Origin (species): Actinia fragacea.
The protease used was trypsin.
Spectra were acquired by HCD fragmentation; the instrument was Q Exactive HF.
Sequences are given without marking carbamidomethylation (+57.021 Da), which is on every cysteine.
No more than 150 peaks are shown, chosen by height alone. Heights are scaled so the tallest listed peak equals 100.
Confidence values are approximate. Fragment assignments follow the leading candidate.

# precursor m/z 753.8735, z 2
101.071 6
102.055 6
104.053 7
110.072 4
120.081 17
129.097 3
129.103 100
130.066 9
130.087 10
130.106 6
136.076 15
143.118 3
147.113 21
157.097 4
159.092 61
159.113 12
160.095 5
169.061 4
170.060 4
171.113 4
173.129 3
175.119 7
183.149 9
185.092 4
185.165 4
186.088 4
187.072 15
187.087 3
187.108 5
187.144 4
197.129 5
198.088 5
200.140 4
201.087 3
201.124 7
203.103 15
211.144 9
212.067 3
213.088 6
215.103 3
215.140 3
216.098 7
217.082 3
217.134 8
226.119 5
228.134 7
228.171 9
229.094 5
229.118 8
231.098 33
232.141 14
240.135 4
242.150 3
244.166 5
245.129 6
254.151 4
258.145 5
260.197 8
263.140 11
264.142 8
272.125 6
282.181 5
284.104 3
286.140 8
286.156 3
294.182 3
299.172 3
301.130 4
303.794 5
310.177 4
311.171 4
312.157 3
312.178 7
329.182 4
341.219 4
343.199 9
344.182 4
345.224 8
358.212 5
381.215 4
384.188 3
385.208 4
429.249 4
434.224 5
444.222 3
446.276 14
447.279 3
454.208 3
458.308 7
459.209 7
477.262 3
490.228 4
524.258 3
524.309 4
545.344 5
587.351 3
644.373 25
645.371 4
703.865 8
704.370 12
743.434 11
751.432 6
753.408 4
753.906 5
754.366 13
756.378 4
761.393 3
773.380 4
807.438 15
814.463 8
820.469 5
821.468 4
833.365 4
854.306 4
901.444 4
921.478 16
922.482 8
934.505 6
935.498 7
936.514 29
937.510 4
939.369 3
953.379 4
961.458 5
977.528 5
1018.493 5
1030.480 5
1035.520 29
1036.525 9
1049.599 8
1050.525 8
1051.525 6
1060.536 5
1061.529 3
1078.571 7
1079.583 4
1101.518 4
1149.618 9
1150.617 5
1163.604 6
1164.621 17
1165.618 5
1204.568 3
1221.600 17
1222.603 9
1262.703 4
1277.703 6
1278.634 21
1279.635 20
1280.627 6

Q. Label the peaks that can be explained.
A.
175.119: y1+
232.141: y2+
345.224: y3+
458.308: y4+
587.351: y5+
644.373: y6+
807.438: y7+
921.478: y8+
1035.520: y9+
1221.600: y10+
187.072: b2+
286.140: b3+
1018.493: y9-NH3+
1204.568: y10-NH3+
169.061: b2-H2O+
454.208: b4-H2O+
102.055: a1+
258.145: a3+
136.076: immonium Y
159.092: immonium W
160.095: immonium W M+1
645.371: y6+ M+1
922.482: y8+ M+1
1036.525: y9+ M+1
1222.603: y10+ M+1

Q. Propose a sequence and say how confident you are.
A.
1. EGVWNNYGEILGR (0.99)